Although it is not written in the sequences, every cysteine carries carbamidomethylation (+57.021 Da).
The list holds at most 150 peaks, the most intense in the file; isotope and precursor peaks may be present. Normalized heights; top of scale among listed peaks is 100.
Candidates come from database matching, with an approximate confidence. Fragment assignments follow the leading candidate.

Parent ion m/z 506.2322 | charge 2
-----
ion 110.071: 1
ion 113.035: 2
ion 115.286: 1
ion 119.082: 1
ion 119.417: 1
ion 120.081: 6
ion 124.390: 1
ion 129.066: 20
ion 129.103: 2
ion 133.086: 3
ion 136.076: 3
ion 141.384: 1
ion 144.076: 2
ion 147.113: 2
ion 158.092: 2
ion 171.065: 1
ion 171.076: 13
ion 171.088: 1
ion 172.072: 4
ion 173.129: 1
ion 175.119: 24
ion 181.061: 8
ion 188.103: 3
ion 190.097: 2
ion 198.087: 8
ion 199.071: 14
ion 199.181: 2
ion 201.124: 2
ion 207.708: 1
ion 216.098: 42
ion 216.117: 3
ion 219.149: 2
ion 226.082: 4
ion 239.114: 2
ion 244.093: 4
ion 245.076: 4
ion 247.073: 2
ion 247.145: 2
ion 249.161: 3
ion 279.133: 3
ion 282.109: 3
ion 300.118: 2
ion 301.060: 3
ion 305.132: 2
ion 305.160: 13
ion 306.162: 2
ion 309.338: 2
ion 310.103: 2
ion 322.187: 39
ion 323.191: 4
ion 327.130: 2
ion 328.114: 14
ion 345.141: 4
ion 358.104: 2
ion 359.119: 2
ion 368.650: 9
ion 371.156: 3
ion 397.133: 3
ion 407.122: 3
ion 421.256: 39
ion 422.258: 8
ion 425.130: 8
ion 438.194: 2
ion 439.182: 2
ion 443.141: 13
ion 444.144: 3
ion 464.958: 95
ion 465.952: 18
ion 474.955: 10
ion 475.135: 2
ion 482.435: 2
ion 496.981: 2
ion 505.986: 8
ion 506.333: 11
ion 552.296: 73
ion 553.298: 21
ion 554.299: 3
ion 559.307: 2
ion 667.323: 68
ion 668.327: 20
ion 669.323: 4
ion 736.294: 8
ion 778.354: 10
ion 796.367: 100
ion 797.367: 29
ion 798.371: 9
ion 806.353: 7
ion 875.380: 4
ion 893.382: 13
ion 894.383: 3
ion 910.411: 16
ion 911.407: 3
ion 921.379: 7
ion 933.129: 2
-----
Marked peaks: 175.119 (y1); 322.187 (y2); 421.256 (y3); 552.296 (y4); 667.323 (y5); 796.367 (y6); 910.411 (y7); 216.098 (b2); 345.141 (b3); 158.092 (y1-NH3); 305.160 (y2-NH3); 778.354 (y6-H2O); 893.382 (y7-NH3); 198.087 (b2-H2O); 199.071 (b2-NH3); 327.130 (b3-H2O); 328.114 (b3-NH3); 443.141 (b4-NH3); 188.103 (a2); 219.149 (internal-VF-CO); 226.082 (internal-NE-H2O); 244.093 (internal-NE); 245.076 (internal-ED); 247.073 (internal-DM); 247.145 (internal-VF); 359.119 (internal-NED); 120.081 (imm. F); 306.162 (y2-NH3 13C); 323.191 (y2 13C); 422.258 (y3 13C); 444.144 (b4-NH3 13C); 553.298 (y4 13C); 554.299 (y4 13C2); 668.327 (y5 13C); 797.367 (y6 13C); 798.371 (y6 13C2); 894.383 (y7-NH3 13C); 911.407 (y7 13C)
Rank 1: TNEDMVFR
Match confidence: 0.99
Next best: none close
Molecular formula: C42H66N12O15S
Theoretical neutral mass: 1010.4491 Da
Precursor mass error: +0.7 ppm
Share of listed intensity explained: 67%
Source protein: EGF-like repeat and discoidin I-like domain-containing protein 3 (EDIL3, O43854)
Taxon: Homo sapiens
Measured neutral mass: 1010.450 Da

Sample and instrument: Organism: Homo sapiens. Peptides were fragmented with HCD.